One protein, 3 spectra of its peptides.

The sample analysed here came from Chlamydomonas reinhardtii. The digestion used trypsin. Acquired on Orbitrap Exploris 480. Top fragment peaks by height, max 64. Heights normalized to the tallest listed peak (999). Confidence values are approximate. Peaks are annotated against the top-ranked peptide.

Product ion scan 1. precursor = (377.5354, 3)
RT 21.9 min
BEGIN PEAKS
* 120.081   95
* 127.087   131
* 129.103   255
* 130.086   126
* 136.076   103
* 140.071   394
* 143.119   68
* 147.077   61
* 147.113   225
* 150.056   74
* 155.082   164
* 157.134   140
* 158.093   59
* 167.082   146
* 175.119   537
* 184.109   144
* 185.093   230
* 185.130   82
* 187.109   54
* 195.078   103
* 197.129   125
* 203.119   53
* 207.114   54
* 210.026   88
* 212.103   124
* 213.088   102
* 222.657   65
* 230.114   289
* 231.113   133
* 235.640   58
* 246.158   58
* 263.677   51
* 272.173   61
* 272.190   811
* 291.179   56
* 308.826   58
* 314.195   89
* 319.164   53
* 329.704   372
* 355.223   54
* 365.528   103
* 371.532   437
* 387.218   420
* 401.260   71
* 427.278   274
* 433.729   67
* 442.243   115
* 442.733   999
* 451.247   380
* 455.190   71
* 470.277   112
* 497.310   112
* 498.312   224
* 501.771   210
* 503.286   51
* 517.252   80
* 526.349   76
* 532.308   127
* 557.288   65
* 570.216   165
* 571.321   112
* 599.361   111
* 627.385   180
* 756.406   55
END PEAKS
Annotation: 175.119 y1 +R; 222.657 y3²⁺ +LR; 272.190 y4²⁺ +V; 329.704 y5²⁺ +D; 387.218 y6²⁺ +D; 451.247 y7²⁺ +Q; 501.771 y8²⁺ +T; 230.114 b2 +QT; 158.093 y1-NH3; 314.195 y2-NH3; 427.278 y3-NH3; 526.349 y4-NH3; 263.677 y4-NH3²⁺; 756.406 y6-NH3; 442.243 y7-H2O²⁺; 442.733 y7-NH3²⁺; 212.103 b2-H2O; 213.088 b2-NH3; 455.190 b4-H2O; 570.216 b5-H2O; 371.532 parent-H2O³⁺
Putative peptide: QTQDDVLRR (prob. 0.99)

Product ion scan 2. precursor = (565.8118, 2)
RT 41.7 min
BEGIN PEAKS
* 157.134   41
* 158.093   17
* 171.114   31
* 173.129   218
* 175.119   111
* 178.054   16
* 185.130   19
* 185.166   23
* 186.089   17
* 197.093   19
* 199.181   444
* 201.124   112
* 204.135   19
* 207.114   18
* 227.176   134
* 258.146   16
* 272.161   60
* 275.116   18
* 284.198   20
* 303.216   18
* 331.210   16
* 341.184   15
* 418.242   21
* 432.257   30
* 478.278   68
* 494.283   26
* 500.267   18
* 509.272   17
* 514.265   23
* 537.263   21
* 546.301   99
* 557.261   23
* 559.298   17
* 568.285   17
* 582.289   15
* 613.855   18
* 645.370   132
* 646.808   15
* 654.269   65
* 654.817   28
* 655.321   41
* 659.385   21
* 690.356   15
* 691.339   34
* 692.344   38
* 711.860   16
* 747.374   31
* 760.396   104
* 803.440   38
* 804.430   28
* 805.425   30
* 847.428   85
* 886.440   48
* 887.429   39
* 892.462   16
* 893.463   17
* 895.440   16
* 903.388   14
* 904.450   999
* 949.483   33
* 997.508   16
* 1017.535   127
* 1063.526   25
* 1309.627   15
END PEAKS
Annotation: 175.119 y1 +R; 331.210 y3 +GV; 432.257 y4 +T; 546.301 y5 +N; 645.370 y6 +V; 760.396 y7 +D; 847.428 y8 +S; 904.450 y9 +G; 1017.535 y10 +L; 509.272 y10²⁺; 227.176 b2 +LL; 284.198 b3 +G; 158.093 y1-NH3; 886.440 y9-H2O; 887.429 y9-NH3; 500.267 y10-H2O²⁺; 199.181 a2; 171.114 internal LG; 258.146 internal LGS
Putative peptide: LLGSDVNTGVR (prob. 0.99)

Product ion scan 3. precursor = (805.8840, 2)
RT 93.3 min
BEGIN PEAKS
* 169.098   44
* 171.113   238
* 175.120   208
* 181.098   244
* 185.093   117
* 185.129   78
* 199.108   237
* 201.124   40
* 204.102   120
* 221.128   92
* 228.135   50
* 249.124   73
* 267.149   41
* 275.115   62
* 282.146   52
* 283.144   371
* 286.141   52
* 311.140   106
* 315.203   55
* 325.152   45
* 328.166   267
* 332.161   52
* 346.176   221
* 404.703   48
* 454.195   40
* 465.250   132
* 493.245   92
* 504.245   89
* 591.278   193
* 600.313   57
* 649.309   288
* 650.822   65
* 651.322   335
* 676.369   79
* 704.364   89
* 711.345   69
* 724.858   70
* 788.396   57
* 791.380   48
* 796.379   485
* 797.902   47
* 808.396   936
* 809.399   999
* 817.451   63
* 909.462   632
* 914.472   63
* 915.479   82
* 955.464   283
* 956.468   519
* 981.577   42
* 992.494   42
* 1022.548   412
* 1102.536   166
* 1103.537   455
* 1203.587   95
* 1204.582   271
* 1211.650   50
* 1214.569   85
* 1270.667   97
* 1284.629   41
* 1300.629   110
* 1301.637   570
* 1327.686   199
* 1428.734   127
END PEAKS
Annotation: 175.120 y1 +R; 711.345 y6; 808.396 y7 +P; 404.703 y7²⁺; 955.464 y8 +F; 1102.536 y9 +F; 1203.587 y10 +T; 1300.629 y11 +P; 650.822 y11²⁺; 311.140 b2 +YF; 332.161 y3-NH3; 283.144 a2; 328.166 internal FPT-H2O; 346.176 internal FPT; 493.245 internal FPTF
Putative peptide: YFPTFFPSQFSSR (prob. 0.99)

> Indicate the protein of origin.
Letm1 RBD domain-containing protein (CHLRE_12g538700v5, A8IVB2).

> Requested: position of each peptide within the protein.
QTQDDVLRR (129-137), LLGSDVNTGVR (659-669), YFPTFFPSQFSSR (724-736).

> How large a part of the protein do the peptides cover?
Residue count: 33 covered of 902 total (4%).